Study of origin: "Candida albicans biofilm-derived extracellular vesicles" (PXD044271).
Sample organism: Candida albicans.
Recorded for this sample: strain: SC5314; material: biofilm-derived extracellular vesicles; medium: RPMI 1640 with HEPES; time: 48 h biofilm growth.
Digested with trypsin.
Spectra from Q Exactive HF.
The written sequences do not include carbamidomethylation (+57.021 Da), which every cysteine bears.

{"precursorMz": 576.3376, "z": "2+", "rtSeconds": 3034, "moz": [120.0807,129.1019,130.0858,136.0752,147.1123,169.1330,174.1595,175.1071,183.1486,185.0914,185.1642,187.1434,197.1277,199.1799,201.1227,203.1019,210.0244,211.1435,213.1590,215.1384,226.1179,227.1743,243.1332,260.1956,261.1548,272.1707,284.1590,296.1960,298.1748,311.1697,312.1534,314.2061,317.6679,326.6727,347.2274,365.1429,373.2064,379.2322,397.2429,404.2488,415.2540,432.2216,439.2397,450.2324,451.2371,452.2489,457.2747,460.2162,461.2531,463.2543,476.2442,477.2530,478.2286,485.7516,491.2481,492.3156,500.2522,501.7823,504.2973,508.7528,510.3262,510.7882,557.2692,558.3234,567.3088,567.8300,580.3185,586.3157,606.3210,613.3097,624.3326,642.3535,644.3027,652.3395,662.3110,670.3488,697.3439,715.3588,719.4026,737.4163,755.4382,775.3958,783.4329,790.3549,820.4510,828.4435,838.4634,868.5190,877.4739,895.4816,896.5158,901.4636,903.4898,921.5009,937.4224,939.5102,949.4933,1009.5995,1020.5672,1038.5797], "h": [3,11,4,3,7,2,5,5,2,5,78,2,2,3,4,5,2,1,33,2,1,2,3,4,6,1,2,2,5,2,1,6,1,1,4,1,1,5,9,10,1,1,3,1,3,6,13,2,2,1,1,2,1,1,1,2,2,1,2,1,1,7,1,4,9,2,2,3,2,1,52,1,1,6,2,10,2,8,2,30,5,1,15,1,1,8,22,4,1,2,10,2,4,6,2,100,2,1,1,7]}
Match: LVTTIGYGSLK
Assignment confidence: almost certain, 99%
PTMs: none
Elemental formula: C53H90N12O16
Error: +0.8 ppm
Intensity explained: 69%
Bond coverage: 10 of 10
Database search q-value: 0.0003
Precursor neutral mass: 1150.661 Da
Order taken from the database: none
Identified fragments: 939.5102 y9 | 185.1642 a2 | 624.3326 y6 | 213.1590 b2 | 737.4163 y7 | 838.4634 y8 | 129.1019 y1-H2O | 404.2488 y4 | 397.2429 b4-H2O | 567.3088 y5 | 1038.5797 y10 | 147.1123 y1 | 510.7882 y10-H2O++ | 921.5009 y9-H2O | 314.2061 b3 | 203.1019 internal TT | 175.1071 internal TT-CO | 185.0914 internal TT-H2O | 130.0858 y1-NH3 | 201.1227 internal VT | 347.2274 y3 | 260.1956 y2 | 136.0752 imm. Y | 215.1384 internal TI | 296.1960 b3-H2O | 187.1434 internal TI-CO | 461.2531 y9-H2O++ | 606.3210 y6-H2O | 284.1590 y5++ | 719.4026 y7-H2O | 197.1277 internal TI-H2O | 510.3262 b5-H2O | 820.4510 y8-H2O | 365.1429 internal GYGS | 1020.5672 y10-H2O | 373.2064 internal TTIG | 415.2540 b4
Likely interfering peptide: RIPESSLLLEEPVNK, charge 3, m/z 575.32; its peaks: 261.1548 y2 | 457.2747 y4 | 586.3157 y5 | 670.3488 b6 | 715.3588 y6 | 783.4329 b7 | 828.4435 y7 | 896.5158 b8 | 1009.5995 b9